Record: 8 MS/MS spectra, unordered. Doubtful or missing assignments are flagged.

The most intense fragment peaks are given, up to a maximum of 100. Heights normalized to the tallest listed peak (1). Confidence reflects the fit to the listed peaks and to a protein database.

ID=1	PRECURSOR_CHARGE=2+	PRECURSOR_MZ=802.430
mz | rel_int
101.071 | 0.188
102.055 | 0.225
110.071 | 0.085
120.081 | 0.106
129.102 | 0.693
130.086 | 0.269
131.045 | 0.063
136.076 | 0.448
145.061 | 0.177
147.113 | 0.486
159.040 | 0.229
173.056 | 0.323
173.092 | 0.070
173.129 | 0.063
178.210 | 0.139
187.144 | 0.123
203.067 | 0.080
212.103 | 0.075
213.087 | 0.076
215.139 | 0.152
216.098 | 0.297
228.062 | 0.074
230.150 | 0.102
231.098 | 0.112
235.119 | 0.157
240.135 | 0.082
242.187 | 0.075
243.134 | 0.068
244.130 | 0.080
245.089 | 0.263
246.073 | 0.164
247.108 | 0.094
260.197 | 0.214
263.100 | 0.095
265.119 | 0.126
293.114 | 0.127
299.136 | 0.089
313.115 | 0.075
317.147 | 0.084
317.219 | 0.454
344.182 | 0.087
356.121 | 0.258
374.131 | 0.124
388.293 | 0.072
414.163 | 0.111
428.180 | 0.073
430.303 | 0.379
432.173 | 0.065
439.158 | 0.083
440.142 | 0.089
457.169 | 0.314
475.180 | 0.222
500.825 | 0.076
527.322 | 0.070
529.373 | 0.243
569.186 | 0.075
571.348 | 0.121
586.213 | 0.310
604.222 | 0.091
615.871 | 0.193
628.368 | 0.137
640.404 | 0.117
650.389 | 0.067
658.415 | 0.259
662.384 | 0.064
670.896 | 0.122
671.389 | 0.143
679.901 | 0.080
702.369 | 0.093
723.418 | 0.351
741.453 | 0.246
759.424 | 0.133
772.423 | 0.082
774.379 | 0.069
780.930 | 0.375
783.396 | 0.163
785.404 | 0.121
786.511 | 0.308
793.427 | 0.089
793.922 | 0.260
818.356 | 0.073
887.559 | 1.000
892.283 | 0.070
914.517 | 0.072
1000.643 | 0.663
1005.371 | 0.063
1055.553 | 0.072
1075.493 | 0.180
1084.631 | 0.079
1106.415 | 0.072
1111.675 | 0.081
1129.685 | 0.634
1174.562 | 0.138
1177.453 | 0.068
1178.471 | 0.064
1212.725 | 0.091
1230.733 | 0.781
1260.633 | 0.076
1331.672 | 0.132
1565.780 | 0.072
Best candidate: [+42.0106]-DSQ[+0.9840]TEITKEVLGLK
Confidence: 90%
Molecular formula: C69H118N16O27
Fragment annotation:
147.11	y1
260.20	y2
317.22	y3
430.30	y4
529.37	y5
658.42	y6
786.51	y7
887.56	y8
1000.64	y9
500.83	y9++
1129.69	y10
1230.73	y11
615.87	y11++
129.10	y1-H2O
130.09	y1-NH3
242.19	y2-H2O
640.40	y6-H2O
1111.68	y10-H2O
1212.73	y11-H2O
671.39	y12-H2O++
793.43	precursor-H2O++
187.14	int IT-CO
213.09	int Q[+0.9840]T-H2O
215.14	int IT
230.15	int TK
231.10	int Q[+0.9840]T
243.13	int EI
344.18	int TEI
102.06	E immonium

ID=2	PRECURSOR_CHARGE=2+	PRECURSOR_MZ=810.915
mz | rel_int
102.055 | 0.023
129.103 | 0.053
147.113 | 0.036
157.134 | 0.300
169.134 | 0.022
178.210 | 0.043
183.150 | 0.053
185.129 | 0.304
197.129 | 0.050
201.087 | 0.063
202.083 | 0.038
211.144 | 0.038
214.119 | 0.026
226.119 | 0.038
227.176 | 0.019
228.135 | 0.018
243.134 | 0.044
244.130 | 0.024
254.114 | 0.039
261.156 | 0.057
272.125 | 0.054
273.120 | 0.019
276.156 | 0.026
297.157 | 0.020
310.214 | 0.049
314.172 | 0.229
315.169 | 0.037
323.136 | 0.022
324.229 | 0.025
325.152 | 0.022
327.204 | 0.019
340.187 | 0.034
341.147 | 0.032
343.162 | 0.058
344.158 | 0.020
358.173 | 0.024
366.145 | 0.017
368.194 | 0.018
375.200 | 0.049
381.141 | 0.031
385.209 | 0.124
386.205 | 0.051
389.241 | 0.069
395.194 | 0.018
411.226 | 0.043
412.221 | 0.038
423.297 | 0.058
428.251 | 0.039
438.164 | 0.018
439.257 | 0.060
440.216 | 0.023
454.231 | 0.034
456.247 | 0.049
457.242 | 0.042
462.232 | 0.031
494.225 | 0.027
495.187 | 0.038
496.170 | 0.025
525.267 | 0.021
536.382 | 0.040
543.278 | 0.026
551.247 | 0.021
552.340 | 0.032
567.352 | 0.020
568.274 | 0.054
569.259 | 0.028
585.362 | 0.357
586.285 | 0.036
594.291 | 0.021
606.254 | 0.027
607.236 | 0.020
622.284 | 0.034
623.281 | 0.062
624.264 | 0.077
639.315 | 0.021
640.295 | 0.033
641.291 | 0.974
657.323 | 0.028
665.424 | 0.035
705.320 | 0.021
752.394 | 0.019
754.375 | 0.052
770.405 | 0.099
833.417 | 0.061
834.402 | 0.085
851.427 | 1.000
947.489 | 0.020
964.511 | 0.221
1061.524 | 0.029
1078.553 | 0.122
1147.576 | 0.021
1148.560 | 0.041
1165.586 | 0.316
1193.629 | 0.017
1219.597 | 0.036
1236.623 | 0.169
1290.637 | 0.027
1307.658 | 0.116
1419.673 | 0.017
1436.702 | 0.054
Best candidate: none found

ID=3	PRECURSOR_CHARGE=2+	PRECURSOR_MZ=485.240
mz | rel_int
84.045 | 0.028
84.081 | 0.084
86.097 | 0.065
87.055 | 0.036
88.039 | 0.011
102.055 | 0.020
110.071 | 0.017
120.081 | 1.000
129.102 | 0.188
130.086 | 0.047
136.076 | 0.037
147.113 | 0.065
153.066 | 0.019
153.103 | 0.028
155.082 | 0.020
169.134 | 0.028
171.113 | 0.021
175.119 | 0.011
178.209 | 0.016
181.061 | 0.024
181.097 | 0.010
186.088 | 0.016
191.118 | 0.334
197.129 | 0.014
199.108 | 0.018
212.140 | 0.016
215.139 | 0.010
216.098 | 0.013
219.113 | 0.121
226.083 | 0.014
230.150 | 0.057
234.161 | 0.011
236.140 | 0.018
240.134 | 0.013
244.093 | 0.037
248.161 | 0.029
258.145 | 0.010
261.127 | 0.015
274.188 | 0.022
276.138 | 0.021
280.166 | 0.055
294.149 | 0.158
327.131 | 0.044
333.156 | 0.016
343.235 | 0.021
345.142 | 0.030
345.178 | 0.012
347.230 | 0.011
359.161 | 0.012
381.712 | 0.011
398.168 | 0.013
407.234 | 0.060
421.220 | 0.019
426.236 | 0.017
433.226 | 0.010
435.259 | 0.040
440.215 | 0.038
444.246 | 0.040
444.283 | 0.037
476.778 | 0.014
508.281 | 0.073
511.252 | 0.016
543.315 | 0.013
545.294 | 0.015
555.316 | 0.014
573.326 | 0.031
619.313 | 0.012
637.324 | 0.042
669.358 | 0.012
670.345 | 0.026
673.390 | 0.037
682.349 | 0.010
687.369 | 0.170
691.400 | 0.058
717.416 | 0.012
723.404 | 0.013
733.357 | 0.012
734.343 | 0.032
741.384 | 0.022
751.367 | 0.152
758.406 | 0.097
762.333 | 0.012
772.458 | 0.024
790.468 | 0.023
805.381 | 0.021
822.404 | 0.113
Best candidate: FANETIM[+15.9949]K
Confidence: 99%
Molecular formula: C42H68N10O14S
Fragment annotation:
147.11	y1
294.15	y2
407.23	y3
508.28	y4
637.32	y5
751.37	y6
822.40	y7
219.11	b2
333.16	b3
129.10	y1-H2O
130.09	y1-NH3
230.15	y2-CH4SO
276.14	y2-H2O
343.24	y3-CH4SO
444.28	y4-CH4SO
573.33	y5-CH4SO
619.31	y5-H2O
687.37	y6-CH4SO
733.36	y6-H2O
734.34	y6-NH3
758.41	y7-CH4SO
191.12	a2
186.09	int AN
197.13	int TI-H2O
215.14	int TI
216.10	int NE-CO
226.08	int NE-H2O
244.09	int NE
261.13	int IM[+15.9949]
327.13	int NET-H2O
345.14	int NET
84.05	E-H2O immonium
84.08	K-NH3 immonium
86.10	L/I immonium
87.06	N immonium
102.06	E immonium
120.08	F immonium

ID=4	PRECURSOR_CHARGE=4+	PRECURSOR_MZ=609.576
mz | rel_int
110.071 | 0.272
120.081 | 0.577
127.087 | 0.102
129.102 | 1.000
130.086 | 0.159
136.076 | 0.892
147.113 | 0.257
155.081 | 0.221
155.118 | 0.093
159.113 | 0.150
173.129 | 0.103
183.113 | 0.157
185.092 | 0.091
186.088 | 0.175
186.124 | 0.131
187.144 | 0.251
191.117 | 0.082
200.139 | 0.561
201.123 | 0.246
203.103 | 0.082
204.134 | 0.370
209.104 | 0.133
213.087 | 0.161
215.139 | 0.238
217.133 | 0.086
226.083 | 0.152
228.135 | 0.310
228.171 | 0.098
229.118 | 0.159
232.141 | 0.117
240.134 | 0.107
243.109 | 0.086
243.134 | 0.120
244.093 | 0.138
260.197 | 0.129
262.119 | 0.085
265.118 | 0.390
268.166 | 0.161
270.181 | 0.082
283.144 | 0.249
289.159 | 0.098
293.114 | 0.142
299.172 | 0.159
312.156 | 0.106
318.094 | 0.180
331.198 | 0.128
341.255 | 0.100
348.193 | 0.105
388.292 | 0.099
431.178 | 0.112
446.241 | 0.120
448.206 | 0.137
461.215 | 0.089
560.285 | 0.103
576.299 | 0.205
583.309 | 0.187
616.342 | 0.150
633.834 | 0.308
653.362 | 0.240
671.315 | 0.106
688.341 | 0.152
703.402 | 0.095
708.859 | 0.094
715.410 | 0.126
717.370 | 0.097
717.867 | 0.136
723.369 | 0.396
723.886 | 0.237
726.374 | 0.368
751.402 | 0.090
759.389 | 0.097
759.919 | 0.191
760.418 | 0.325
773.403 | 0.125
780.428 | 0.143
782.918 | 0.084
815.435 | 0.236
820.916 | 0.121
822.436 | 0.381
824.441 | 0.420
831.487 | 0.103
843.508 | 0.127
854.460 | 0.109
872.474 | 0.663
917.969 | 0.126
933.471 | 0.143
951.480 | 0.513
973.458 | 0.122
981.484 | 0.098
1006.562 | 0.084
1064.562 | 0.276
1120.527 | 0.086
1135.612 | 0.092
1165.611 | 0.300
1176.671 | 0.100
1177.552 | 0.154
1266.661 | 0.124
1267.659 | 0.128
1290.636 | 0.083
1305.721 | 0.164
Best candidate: NIAFNQVENVEDFVRVGDKLK isolated at M+1
Confidence: 90%
Molecular formula: C108H172N30O34
Fragment annotation:
147.11	y1
260.20	y2
388.29	y3
1176.67	y10
1305.72	y11
653.36	y11++
759.92	y13++
824.44	y14++
228.14	b2
299.17	b3
446.24	b4
560.29	b5
688.34	b6
129.10	y1-H2O
130.09	y1-NH3
751.40	y13-NH3++
815.44	y14-H2O++
671.32	b6-NH3
200.14	a2
461.22	int AFNQ
120.08	F immonium
760.42	y13++ isotope

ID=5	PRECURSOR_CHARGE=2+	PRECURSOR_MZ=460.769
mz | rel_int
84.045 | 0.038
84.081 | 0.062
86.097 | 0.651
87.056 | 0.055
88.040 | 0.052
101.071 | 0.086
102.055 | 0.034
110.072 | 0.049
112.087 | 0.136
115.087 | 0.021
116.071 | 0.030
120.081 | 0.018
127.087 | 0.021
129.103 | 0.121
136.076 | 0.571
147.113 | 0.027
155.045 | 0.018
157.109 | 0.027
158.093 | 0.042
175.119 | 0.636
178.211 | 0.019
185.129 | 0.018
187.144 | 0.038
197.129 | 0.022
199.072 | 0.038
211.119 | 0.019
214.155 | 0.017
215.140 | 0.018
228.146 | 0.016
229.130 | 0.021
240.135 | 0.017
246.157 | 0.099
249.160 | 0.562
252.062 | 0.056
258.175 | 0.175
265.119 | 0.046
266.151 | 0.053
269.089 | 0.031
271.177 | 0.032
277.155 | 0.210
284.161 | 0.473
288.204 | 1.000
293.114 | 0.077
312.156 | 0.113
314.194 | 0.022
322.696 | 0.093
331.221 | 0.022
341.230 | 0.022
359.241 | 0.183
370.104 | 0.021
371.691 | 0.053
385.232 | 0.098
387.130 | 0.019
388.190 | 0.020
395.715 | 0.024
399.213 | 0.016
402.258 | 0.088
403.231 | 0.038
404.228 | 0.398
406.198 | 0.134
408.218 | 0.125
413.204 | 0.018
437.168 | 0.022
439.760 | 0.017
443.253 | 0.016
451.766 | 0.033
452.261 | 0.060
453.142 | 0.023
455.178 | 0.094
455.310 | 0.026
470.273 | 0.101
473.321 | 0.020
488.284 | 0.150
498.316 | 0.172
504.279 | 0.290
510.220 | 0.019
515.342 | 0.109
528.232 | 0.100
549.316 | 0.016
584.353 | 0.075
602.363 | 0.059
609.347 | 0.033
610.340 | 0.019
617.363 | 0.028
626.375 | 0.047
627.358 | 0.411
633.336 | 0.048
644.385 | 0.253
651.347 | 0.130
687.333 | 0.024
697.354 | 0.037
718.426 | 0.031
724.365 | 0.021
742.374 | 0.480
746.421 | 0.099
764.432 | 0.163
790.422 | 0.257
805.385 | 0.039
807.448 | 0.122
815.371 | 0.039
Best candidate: [+42.0106]-LIFESIR isolated at M+1
Confidence: 99%
Molecular formula: C43H70N10O12
Fragment annotation:
175.12	y1
288.20	y2
504.28	y4
651.35	y5
764.43	y6
157.11	y1-H2O
158.09	y1-NH3
271.18	y2-NH3
633.34	y5-H2O
746.42	y6-H2O
84.05	E-H2O immonium
86.10	L/I immonium
102.06	E immonium
112.09	R-NH3 immonium
120.08	F immonium

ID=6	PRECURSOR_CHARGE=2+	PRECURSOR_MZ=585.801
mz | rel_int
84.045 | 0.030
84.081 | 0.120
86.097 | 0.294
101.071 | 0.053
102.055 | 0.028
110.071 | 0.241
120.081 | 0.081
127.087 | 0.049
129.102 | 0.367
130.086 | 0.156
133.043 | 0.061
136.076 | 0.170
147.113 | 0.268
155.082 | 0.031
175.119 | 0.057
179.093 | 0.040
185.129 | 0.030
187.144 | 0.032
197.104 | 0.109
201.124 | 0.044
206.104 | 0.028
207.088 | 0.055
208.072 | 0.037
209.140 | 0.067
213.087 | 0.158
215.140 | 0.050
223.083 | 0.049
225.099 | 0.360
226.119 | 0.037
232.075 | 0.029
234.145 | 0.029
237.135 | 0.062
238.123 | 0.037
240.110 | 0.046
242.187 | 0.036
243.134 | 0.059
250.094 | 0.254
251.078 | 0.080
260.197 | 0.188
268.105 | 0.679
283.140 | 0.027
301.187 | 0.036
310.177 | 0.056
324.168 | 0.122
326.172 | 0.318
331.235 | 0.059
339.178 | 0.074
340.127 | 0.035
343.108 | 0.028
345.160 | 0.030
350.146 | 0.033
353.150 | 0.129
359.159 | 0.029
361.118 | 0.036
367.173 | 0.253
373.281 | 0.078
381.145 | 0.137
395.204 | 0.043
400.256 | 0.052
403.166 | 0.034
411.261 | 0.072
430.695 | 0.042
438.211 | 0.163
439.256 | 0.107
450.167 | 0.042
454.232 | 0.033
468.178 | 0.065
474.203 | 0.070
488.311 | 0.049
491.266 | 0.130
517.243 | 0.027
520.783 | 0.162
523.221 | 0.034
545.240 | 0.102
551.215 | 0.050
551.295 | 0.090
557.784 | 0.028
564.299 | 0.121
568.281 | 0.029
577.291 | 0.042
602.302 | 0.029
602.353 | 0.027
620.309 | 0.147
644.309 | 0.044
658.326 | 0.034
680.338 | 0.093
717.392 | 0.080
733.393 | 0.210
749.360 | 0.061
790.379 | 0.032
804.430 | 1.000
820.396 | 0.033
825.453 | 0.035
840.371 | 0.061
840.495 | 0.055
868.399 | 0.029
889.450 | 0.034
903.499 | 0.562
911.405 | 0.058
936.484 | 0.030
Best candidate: [+42.0106]-SHVALEC[+57.0215]ALK isolated at M+1
Confidence: 90%
Molecular formula: C50H84N14O16S
Fragment annotation:
147.11	y1
260.20	y2
331.24	y3
491.27	y4
620.31	y5
733.39	y6
804.43	y7
903.50	y8
520.78	y9++
129.10	y1-H2O
130.09	y1-NH3
242.19	y2-H2O
602.30	y5-H2O
102.06	a1
343.11	int EC[+57.0215]A-H2O
345.16	int C[+57.0215]AL
361.12	int EC[+57.0215]A
403.17	int LEC[+57.0215]
474.20	int ALEC[+57.0215]
84.05	E-H2O immonium
84.08	K-NH3 immonium
86.10	L/I immonium
110.07	H immonium
133.04	C(cam) immonium

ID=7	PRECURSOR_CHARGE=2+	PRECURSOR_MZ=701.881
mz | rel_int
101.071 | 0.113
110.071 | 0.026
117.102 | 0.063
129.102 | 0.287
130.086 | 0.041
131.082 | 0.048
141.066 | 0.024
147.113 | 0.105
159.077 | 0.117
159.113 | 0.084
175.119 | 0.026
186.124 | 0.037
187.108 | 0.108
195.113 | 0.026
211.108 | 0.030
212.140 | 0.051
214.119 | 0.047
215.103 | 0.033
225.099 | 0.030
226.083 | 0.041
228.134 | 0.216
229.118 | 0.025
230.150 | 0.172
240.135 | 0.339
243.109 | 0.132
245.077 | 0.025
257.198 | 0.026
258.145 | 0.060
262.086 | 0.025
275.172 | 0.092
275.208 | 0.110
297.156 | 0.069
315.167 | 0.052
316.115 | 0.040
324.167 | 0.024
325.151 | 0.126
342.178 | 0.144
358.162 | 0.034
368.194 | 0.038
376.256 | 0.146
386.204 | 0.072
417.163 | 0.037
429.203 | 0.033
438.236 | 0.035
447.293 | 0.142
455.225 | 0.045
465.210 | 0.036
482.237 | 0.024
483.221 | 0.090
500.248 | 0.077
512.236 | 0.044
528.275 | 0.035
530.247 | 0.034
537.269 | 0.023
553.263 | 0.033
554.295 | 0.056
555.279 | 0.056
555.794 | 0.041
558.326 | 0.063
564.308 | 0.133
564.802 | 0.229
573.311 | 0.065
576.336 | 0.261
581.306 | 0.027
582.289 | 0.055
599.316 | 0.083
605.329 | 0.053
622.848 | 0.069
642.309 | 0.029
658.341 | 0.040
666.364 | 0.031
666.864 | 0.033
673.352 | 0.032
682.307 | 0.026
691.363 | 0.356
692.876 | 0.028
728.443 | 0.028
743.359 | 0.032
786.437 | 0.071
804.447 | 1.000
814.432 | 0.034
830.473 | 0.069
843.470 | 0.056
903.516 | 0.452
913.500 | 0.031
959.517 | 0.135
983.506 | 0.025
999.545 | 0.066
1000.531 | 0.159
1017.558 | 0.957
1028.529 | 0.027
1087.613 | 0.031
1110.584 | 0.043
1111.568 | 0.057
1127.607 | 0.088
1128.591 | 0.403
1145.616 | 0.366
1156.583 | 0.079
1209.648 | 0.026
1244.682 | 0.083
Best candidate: none found

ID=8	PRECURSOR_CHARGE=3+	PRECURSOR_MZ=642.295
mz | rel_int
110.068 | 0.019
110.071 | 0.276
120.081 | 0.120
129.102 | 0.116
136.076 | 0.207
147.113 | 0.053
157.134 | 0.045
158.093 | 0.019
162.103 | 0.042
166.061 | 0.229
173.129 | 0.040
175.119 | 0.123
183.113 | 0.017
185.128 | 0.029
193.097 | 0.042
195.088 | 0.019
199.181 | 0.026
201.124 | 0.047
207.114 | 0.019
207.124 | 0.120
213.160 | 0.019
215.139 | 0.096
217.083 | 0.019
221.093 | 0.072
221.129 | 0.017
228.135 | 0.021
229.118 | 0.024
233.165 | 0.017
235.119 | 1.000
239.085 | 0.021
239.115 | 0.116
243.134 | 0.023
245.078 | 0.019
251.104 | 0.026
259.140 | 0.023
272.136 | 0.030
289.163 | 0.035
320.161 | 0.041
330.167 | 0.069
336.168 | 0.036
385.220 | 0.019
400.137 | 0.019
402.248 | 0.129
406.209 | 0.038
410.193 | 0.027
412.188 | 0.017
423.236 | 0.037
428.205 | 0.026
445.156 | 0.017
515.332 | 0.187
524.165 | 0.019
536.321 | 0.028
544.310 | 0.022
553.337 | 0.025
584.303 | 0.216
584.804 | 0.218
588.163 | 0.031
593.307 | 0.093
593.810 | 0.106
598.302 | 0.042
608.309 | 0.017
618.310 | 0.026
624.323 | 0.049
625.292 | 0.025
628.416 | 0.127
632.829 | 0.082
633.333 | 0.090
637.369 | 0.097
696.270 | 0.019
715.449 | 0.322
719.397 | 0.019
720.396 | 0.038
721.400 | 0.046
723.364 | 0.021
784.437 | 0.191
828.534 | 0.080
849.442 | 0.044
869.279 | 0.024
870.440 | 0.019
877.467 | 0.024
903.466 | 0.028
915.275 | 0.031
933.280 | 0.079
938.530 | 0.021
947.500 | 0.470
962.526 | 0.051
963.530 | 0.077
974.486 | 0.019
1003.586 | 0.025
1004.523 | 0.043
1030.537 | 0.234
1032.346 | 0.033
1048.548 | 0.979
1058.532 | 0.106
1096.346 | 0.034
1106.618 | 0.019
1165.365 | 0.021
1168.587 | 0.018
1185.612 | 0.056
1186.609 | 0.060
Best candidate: [+42.0106]-EY[+79.9663]LDPHTYFTIFTR
Confidence: 85%
Molecular formula: C88H122N19O28P
Fragment annotation:
175.12	y1
423.24	y3
536.32	y4
637.37	y5
784.44	y6
947.50	y7
1048.55	y8
1185.61	y9
593.31	y9++
158.09	y1-NH3
259.14	y2-NH3
406.21	y3-NH3
1030.54	y8-H2O
1168.59	y9-NH3
584.30	y9-H2O++
632.83	y10-H2O++
201.12	int LD-CO
207.12	int PH-CO
215.14	int TI
229.12	int LD
235.12	int PH
239.12	int HT
336.17	int PHT
412.19	int TYF
110.07	H immonium
120.08	F immonium
136.08	Y immonium
584.80	y9-H2O++ isotope
593.81	y9++ isotope
633.33	y10-H2O++ isotope
1186.61	y9 isotope

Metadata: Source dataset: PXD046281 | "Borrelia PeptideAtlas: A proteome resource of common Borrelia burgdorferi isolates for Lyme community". Sample from Borreliella burgdorferi. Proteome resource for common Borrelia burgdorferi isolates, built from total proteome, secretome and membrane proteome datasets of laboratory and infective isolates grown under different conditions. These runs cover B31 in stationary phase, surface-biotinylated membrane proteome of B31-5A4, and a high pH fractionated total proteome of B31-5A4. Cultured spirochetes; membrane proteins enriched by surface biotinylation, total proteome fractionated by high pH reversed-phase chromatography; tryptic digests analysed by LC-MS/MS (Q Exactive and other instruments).